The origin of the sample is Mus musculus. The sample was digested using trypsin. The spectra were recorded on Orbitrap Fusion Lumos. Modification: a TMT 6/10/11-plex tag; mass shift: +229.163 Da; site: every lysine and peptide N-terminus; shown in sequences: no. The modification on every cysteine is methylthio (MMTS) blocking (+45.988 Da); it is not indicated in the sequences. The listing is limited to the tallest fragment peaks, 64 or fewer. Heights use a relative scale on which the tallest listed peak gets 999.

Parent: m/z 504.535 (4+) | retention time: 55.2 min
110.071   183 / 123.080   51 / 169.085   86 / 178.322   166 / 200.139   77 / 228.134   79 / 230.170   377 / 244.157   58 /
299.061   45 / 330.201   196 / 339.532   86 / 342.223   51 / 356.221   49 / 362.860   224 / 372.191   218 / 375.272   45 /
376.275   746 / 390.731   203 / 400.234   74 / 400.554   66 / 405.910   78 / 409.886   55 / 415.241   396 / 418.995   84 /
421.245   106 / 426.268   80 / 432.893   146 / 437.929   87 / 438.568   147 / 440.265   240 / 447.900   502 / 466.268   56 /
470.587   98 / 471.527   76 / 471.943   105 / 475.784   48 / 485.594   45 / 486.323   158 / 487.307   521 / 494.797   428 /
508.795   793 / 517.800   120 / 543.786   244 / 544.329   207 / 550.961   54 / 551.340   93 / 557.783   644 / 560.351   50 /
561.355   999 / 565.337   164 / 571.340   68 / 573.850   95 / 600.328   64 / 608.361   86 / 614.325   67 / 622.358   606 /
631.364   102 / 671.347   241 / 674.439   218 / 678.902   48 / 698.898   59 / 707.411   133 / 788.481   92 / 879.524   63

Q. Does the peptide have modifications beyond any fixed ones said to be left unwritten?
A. Yes. Modification(s): phosphorylation on S5.

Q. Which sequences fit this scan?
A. DRPLS(+79.97)VHLNLGQK - 99%

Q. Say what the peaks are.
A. [(110.07, "immonium H"), (200.14, "internal-LN-CO"), (228.13, "internal-LN"), (230.17, "cleaved tag"), (244.16, "y(2)-NH3++"), (356.22, "b(4)++"), (372.19, "b(7)+++"), (376.28, "y(1)"), (390.73, "b(5)-H3PO4++"), (409.89, "b(8)+++"), (440.27, "b(6)-H3PO4++"), (447.90, "b(9)+++"), (485.59, "b(10)+++"), (486.32, "y(2)-H2O"), (487.31, "y(2)-NH3"), (508.80, "b(7)-H3PO4++"), (544.33, "y(3)-NH3"), (557.78, "b(7)++"), (561.36, "y(3)"), (565.34, "b(8)-H3PO4++"), (614.33, "b(8)++"), (622.36, "b(9)-H3PO4++"), (671.35, "b(9)++"), (674.44, "y(4)"), (678.90, "b(10)-H3PO4++"), (707.41, "b(11)-H3PO4++"), (788.48, "y(5)"), (879.52, "b(6)-H3PO4")]

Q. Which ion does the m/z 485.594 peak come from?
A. Peak m/z 485.594 -> b(10)+++: the first 10 residues (DRPLSVHLNL), charge 3+.

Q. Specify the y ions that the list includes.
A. y1, y3, y4 and y5.

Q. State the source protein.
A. Receptor-type tyrosine-protein phosphatase beta (Ptprb, B2RU80), residues 1663 to 1675.

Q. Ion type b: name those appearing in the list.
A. b4, b7, b8, b9 and b10.